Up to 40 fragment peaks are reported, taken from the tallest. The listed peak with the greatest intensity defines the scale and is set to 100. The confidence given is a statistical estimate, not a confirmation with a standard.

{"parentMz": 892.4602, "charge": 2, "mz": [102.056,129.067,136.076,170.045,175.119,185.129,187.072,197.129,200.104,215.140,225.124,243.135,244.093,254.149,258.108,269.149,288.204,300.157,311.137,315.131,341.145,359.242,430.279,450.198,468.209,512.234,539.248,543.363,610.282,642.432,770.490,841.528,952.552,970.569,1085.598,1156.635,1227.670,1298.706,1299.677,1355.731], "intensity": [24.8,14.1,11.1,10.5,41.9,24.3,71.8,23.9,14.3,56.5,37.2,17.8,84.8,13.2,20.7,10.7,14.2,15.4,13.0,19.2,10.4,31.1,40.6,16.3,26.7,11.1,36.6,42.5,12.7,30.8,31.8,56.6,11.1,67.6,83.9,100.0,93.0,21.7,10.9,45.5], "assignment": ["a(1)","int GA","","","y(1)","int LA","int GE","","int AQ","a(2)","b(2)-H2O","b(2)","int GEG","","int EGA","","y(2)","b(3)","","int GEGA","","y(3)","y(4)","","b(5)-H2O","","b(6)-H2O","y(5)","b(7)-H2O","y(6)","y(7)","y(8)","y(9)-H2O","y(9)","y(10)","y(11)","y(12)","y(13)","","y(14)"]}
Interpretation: ELGEGAAADEAQVLAALR
Conf.: firm, 99%
Modified residues: none
Molecular formula: C75H126N22O28
Mass error: -3.0 ppm
Explained intensity: 90%
Cleavages seen: 16 of 17
Organism: Neurospora crassa
Precursor neutral mass: 1782.906 Da
Stretches of unproven order: E1-L2

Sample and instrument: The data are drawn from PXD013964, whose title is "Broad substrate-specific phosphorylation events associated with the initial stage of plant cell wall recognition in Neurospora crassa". The origin of the sample is Neurospora crassa. Experimental condition: strain: FGSC 2489; genotype: wild type; medium: Vogel's salts, pre-grown on 2% sucrose; treatment: cellobiose; dose: 0.5%; time: 2 minute. Proteins were subjected to digestion with trypsin. The instrument in this experiment was Q Exactive.